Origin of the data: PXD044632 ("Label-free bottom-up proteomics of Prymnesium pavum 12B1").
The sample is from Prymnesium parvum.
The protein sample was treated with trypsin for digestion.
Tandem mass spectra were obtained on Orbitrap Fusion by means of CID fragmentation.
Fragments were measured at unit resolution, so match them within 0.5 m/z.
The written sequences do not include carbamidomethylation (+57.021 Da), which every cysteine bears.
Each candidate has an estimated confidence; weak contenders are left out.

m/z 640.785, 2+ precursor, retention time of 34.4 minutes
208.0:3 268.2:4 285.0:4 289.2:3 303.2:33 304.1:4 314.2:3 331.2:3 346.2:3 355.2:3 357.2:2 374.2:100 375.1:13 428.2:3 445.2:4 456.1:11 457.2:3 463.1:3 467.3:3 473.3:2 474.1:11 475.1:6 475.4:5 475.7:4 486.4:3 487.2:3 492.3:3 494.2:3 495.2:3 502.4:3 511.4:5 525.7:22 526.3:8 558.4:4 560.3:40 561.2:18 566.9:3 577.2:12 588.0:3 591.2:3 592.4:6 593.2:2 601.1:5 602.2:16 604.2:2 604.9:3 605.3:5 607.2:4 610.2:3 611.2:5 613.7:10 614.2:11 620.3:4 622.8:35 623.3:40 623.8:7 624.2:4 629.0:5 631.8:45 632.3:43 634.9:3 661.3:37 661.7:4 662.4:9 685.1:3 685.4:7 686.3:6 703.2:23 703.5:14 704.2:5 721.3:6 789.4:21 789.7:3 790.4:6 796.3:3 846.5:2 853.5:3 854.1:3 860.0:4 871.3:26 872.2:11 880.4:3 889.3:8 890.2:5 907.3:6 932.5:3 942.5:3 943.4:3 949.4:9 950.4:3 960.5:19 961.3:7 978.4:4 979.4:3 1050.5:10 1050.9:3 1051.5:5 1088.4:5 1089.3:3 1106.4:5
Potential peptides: {"ETTCQTWAQR": 0.99}
Mods: only the fixed ones; Molecular formula: C52H81N17O19S; Explained intensity: 49%; Bonds covered: 8 of 9; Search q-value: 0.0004; Source protein: ShKT domain-containing protein (AB1Y20_004588, A0AB34IXB7); Location: 28-37; Measured neutral mass: 1279.555 Da; Stretches of unproven order: E1-T2
Identified fragments:
ion	m/z
y2	303.2
y3	374.2
y4	560.3
y5	661.3
y6	789.4
y7	949.4
y8	1050.5
y8 2+	525.7
b4	492.3
b5	620.3
b6	721.3
b7	907.3
b8	978.4
b9	1106.4
y3-NH3	357.2
y7-NH3	932.5
b3-H2O	314.2
b4-H2O	474.1
b5-H2O	602.2
b7-H2O	889.3
b8-H2O	960.5
b9-H2O	1088.4
prec-H2O 2+	631.8
y3 isotope	375.1
y4 isotope	561.2
b7-H2O isotope	890.2
b8 isotope	979.4
b9-H2O isotope	1089.3